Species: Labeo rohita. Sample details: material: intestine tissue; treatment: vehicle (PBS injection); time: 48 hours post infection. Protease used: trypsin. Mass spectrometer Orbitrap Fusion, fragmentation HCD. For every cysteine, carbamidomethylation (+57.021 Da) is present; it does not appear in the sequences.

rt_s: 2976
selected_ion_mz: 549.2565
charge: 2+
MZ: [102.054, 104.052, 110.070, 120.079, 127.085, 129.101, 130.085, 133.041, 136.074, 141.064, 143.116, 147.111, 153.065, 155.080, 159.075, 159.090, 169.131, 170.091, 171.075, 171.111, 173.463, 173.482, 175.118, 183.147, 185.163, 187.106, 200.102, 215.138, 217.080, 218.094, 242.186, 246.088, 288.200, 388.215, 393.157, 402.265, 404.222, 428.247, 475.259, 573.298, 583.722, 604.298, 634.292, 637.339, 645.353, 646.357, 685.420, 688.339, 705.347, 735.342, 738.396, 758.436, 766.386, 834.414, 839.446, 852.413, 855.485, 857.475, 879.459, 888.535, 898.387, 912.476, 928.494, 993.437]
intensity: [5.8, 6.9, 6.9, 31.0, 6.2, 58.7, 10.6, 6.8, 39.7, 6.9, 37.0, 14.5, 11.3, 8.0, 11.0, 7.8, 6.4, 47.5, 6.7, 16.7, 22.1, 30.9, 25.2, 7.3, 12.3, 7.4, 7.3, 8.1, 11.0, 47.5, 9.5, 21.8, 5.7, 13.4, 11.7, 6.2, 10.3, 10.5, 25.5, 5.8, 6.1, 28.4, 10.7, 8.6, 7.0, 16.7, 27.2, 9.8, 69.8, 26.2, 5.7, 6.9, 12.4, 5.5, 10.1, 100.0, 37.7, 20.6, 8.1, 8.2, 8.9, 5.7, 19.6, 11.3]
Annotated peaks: Imm-E 102.054 | Imm-M 104.052 | Imm-F 120.079 | y1+ 175.118 | a2+ 218.094 | b2+ 246.088 | b3+ 393.157 | y4+ 404.222 | y5+ 475.259 | y6+ 604.298 | y7+ 705.347 | y8+ 852.413
Call: NMFTEATGAR
Match probability: 99%
Mods: none
Monoisotopic mass: 1096.4971 Da
Intensity explained: 34%
Backbone bonds with an ion: 6 of 9
Measured neutral mass: 1096.498 Da
Stretches of unproven order: N1-M2, T7-A9